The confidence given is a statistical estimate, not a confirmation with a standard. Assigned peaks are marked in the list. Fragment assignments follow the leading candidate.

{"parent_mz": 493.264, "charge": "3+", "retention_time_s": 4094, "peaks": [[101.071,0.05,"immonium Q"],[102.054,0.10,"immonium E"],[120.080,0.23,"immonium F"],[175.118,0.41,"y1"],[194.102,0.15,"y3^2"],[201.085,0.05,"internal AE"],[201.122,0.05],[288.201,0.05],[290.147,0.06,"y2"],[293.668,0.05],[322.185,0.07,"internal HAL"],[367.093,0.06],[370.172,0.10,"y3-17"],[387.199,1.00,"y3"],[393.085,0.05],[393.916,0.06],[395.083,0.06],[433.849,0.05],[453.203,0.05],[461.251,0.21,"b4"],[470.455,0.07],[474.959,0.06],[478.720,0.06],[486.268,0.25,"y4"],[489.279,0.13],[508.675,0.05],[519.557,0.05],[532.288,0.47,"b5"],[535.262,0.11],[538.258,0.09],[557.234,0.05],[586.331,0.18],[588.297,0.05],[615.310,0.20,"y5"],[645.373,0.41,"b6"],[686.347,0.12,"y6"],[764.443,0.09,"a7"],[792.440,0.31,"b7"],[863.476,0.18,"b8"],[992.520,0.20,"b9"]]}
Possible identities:
1. [Gln->pyro-Glu]-QIVHALFAEVPDR	0.99
Mods: cyclisation to pyroglutamate on the N-terminus | Formula: C68H104N18O19 | Calculated monoisotopic mass: 1476.7725 Da | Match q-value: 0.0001 | Order taken from the database: Q1-H4

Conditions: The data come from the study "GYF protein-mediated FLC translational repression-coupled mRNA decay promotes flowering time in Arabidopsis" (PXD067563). Organism(s): Arabidopsis thaliana. Conditions of this sample: material: seedlings; time: 1 week old; genotype: wild type; treatment: GFP-Trap pull-down; extract: GFP-Trap immunoprecipitate, on-bead digest. Cleaved with trypsin. Acquisition details: instrument Orbitrap Eclipse, fragmentation HCD.